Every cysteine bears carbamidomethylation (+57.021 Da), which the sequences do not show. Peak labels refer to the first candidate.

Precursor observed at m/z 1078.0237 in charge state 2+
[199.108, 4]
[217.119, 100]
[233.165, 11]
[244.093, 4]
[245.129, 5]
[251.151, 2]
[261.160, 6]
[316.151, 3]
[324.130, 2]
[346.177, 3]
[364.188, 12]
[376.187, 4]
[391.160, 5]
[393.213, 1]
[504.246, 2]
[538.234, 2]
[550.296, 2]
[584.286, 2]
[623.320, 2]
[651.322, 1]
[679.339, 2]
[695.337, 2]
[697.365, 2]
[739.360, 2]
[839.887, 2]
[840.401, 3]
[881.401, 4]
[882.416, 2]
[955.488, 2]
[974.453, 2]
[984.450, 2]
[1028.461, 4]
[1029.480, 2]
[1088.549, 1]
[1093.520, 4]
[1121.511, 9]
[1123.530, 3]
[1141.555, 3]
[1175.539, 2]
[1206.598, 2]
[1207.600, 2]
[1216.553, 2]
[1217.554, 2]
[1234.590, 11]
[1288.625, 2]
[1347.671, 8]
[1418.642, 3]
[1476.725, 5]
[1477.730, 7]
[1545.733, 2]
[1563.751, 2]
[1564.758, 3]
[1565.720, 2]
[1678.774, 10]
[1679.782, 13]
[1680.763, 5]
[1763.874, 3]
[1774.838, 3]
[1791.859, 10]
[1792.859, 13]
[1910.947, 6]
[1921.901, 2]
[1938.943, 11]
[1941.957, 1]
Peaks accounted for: 217.119 is y2, 1679.782 is b14 isotope, 1792.859 is b15 isotope, 364.188 is y3, 1234.590 is b10, 1938.943 is b16, 233.165 is a2, 1791.859 is b15, 1678.774 is b14, 1121.511 is b9, 1347.671 is b11, 1477.730 is b12 isotope, 1910.947 is a16, 261.160 is b2, 1476.725 is b12, 245.129 is FP internal, 391.160 is FDQ internal, 199.108 is y2-H2O, 244.093 is DQ internal, 376.187 is b3, 1564.758 is b13 isotope, 346.177 is y3-H2O, 1763.874 is a15, 1774.838 is b15-NH3, 316.151 is SDL internal, 1563.751 is b13, 504.246 is b4, 1217.554 is b10-NH3, 679.339 is y6, 1207.600 is a10 isotope, 1545.733 is b13-H2O, 538.234 is FDQF internal, 251.151 is HL internal, 623.320 is a5, 1921.901 is b16-NH3, 324.130 is GEH internal, 1206.598 is a10, 839.887 is b14++, 984.450 is b8, 651.322 is b5
Top candidate: LFDQFFGEHLLESDLFPT
Assignment confidence: almost certain
Calculated monoisotopic mass: 2154.0310 Da; Observed mass: 2154.033 Da; Peptide ends: one end was not made by the enzyme; Order not fixed by the main ion series: L1-F2, F6-E8, P17-T18

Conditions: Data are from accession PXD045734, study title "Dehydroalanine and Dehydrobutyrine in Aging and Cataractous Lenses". The sample originates from Homo sapiens. Experimental condition: material: lens fiber cells; extract: urea-insoluble fraction. Protease: trypsin. Tandem mass spectra were obtained on Q Exactive by means of HCD fragmentation.